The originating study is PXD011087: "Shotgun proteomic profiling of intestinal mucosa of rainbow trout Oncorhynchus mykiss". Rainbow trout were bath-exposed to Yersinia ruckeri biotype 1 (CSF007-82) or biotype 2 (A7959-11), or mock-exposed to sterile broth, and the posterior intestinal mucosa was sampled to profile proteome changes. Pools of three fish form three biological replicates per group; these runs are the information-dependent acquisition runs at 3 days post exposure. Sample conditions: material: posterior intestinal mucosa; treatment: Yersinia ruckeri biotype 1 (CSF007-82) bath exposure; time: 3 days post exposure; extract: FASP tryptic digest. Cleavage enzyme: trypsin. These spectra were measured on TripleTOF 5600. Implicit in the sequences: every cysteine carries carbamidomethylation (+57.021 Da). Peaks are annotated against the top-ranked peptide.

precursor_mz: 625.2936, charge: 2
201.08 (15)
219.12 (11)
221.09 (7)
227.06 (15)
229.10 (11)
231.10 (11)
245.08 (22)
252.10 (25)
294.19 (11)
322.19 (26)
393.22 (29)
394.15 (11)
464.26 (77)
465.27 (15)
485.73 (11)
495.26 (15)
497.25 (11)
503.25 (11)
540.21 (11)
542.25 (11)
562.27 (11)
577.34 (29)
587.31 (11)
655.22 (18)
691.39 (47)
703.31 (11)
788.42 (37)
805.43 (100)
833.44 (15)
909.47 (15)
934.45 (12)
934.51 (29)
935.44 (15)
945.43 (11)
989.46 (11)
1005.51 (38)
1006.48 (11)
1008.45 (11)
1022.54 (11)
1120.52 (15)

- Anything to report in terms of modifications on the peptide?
  Modifications to report: none.

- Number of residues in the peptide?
  Number of residues: 11.

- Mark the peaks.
  m/z 201.08: int(AE)
m/z 322.19: y2
m/z 393.22: y3
m/z 464.26: y4
m/z 503.25: y9(2+)
m/z 577.34: y5
m/z 655.22: b6-18
m/z 691.39: y6
m/z 805.43: y7
m/z 1005.51: y9
m/z 1120.52: y10

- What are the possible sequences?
  EDAENNLAAFR - firm

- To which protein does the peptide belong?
  IF rod domain-containing protein (LOC110527484, A0A8L0DN32), residues 214 to 224; the same sequence is also encoded elsewhere (other genes: 5).